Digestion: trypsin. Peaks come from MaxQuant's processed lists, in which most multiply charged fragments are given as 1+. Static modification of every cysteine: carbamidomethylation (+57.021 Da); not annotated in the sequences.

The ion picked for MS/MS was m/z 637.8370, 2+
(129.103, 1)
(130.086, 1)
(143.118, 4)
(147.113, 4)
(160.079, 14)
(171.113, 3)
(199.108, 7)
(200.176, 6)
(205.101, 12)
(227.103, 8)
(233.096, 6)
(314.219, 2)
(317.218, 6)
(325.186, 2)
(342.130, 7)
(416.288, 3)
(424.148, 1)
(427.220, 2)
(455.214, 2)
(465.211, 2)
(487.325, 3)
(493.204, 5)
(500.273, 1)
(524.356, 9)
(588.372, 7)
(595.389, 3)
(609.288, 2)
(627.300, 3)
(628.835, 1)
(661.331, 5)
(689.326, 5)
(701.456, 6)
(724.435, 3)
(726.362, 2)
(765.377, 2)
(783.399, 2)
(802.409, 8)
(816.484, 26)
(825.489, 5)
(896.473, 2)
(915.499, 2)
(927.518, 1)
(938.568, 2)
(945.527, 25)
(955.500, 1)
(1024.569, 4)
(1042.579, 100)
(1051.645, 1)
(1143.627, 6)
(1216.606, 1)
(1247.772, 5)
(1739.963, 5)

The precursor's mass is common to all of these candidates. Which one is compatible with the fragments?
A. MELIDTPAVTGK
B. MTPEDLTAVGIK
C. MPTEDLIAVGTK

Chosen: B (MTPEDLTAVGIK). b and y ions that find a matching peak: 2 for A, 11 for B and 6 for C.

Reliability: confident, 99%
Explained peaks:
ion	m/z
y1-H2O	129.103
y1-NH3	130.086
int AV-CO	143.118
y1	147.113
int AV	171.113
int TP	199.108
a2	205.101
int PE	227.103
b2	233.096
y3	317.218
int PED	342.130
y4	416.288
int PEDL	455.214
y5	487.325
y6	588.372
int PEDLTA	627.300
precursor-H2O++	628.835
y7	701.456
y8	816.484
y9-H2O	927.518
y9	945.527
y10-H2O	1024.569
y10	1042.579
y11	1143.627